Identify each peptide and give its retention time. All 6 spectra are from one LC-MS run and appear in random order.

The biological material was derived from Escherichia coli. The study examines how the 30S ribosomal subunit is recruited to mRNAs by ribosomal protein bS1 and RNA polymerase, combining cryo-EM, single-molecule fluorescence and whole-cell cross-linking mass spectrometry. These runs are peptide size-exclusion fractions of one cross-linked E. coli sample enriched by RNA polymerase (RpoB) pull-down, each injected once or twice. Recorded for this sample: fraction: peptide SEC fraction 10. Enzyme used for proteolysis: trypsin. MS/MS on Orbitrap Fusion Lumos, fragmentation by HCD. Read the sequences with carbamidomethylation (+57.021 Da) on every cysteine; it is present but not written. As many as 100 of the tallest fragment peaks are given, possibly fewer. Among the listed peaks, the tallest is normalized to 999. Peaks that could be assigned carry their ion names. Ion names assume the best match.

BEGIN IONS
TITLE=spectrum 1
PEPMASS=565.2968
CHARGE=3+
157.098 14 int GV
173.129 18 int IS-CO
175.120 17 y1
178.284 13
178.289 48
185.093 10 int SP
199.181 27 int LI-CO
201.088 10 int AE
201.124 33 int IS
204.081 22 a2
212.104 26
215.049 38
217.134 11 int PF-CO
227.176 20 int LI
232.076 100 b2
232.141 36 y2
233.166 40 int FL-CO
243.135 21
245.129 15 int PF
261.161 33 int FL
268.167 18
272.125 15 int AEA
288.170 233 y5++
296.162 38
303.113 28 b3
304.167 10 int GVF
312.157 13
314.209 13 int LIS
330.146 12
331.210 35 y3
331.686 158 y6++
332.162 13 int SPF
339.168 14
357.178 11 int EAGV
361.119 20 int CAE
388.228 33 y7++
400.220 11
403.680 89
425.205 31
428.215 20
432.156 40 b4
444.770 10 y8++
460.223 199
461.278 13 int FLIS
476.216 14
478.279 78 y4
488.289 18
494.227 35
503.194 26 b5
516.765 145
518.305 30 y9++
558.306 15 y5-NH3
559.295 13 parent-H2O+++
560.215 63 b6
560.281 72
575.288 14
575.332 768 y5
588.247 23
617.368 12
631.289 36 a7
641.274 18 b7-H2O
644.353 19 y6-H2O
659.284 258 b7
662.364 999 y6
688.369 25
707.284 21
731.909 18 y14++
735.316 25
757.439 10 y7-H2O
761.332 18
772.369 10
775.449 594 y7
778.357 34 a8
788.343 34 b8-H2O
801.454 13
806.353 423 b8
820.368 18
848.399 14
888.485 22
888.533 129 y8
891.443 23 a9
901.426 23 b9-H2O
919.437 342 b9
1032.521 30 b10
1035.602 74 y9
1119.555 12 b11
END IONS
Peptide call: ACAEAGVFLISPFVGR, high, 99%
Recorded at 94.4 min

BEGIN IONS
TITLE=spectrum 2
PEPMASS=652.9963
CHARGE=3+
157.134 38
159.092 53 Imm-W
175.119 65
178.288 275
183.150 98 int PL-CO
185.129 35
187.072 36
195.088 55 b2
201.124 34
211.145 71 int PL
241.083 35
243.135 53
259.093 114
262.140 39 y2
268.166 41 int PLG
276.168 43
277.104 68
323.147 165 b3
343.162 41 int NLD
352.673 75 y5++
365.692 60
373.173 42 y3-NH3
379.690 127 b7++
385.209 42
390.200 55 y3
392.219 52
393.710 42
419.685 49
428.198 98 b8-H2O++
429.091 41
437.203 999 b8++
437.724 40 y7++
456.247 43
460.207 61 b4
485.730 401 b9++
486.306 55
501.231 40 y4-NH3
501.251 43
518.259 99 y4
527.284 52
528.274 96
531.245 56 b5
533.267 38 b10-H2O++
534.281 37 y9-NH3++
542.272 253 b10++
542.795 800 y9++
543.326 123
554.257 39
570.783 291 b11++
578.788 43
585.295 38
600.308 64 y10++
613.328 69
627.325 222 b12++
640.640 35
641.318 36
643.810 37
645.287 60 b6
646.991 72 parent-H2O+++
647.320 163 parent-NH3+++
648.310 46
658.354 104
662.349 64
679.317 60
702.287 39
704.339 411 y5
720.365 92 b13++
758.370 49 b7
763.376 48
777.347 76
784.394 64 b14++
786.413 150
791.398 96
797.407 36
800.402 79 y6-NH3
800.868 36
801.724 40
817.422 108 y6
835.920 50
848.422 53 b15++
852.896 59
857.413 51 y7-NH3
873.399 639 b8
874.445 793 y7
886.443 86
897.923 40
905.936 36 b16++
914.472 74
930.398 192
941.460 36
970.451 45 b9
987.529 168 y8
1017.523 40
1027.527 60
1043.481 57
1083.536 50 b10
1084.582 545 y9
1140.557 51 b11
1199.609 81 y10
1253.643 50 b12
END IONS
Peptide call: GHQHANLDPLGLWQQDK, high, 99%
Recorded at 59.9 min

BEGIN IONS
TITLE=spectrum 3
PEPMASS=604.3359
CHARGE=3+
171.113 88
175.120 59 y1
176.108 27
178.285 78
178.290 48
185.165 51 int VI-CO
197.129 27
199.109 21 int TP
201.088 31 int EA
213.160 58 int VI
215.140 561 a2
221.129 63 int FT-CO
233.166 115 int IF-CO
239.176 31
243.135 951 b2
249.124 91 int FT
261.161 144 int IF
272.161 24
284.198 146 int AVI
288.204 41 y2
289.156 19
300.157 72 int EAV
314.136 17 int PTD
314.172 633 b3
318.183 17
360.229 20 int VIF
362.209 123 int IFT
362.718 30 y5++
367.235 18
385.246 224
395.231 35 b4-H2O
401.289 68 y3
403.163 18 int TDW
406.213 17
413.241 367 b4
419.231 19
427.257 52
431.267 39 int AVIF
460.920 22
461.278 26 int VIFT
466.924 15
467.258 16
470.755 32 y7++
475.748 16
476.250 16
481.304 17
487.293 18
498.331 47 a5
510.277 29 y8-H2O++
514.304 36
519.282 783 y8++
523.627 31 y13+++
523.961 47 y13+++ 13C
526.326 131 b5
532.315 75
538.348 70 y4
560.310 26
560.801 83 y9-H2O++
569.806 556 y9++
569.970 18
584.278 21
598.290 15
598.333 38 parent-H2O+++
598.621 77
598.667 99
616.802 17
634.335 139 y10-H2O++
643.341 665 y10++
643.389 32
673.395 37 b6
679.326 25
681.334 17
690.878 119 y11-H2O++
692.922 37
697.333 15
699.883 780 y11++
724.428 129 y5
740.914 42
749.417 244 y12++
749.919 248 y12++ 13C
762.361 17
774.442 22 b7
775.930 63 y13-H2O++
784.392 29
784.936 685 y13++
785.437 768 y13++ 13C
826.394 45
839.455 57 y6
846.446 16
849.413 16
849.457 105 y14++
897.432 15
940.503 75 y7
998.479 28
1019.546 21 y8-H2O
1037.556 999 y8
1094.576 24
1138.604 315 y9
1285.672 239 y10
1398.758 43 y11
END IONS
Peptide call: LEAVIFTPTDWHLLR, high, 99%
Probably mixed in: GITITSAATTAFWSGMAK, 3+, precursor 605.31. Ions: b2 171.113, b3 272.161, b4 385.246, y4 406.213, y6 679.326, y7 826.394, y8 897.432, y9 998.479
Recorded at 91.1 min

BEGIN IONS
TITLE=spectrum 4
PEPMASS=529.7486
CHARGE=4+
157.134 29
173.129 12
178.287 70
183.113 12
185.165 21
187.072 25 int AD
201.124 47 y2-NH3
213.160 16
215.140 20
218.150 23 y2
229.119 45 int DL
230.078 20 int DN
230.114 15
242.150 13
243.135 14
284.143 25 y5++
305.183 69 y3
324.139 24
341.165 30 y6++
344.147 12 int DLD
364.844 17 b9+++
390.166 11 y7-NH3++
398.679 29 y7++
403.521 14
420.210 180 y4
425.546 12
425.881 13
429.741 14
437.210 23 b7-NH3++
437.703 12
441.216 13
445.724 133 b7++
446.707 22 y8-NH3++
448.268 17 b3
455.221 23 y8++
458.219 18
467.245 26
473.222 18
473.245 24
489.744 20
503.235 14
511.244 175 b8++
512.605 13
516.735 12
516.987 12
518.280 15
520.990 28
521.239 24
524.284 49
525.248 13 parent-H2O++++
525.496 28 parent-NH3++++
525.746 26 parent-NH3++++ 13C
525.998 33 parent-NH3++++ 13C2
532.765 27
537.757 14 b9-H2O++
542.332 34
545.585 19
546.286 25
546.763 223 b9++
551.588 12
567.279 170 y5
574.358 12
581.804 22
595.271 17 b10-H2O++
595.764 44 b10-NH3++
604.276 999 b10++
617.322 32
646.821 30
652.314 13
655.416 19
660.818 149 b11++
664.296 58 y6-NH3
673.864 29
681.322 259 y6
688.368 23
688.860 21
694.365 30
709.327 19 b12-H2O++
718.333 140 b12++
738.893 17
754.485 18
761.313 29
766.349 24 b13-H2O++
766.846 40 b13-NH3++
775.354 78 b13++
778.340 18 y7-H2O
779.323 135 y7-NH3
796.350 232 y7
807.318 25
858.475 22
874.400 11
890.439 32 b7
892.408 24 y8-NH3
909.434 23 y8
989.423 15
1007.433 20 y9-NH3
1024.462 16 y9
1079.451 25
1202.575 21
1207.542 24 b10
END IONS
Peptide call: KYRPETDMADLDNFDSAK, high, 99%
Recorded at 50.0 min

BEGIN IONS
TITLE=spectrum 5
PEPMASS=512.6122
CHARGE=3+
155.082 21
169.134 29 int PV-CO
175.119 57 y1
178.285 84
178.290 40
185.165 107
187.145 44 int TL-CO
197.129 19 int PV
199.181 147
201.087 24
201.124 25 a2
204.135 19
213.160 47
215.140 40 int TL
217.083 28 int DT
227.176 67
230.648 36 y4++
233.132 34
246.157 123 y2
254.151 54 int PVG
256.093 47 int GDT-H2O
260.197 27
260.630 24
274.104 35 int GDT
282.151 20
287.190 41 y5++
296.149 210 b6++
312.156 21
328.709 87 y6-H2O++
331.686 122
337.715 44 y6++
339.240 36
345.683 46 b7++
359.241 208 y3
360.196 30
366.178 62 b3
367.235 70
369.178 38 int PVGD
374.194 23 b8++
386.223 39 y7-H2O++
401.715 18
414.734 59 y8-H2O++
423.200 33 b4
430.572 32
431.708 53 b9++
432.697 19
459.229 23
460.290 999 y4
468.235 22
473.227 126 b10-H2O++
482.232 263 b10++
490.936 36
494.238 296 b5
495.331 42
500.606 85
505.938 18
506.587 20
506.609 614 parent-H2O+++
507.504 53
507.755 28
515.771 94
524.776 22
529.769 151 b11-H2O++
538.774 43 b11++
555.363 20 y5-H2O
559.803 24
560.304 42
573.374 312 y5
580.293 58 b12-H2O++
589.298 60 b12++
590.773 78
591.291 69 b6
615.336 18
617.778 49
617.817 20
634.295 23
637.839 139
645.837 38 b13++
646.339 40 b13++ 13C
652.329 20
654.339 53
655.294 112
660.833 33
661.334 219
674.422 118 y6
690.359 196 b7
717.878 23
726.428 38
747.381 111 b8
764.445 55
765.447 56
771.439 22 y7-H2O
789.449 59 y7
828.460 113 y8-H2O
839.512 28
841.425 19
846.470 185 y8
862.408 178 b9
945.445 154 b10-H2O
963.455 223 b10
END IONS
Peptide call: DIHGAPVGDTLTLAR, high, 99%
Recorded at 58.3 min

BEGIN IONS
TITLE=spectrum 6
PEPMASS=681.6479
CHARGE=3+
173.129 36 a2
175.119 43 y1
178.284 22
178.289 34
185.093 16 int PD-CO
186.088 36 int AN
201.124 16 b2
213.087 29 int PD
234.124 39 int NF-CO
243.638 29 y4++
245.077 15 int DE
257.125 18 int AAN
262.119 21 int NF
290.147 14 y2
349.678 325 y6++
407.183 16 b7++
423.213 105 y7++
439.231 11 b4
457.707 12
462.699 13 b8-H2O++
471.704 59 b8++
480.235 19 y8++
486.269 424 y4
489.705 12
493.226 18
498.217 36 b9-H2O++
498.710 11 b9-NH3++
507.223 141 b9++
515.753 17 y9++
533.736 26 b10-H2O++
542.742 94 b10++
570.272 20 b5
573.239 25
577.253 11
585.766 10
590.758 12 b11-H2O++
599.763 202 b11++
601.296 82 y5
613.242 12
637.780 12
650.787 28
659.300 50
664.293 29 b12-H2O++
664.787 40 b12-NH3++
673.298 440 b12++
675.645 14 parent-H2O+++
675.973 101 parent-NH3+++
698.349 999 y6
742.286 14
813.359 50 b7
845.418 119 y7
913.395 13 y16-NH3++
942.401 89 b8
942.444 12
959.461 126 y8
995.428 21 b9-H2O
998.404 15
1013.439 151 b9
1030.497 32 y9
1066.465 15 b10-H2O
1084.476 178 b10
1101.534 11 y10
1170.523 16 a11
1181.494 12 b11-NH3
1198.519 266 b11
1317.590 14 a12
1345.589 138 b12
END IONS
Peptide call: TVTHMQDEAANFPDPVDR, high, 99%
Recorded at 54.5 min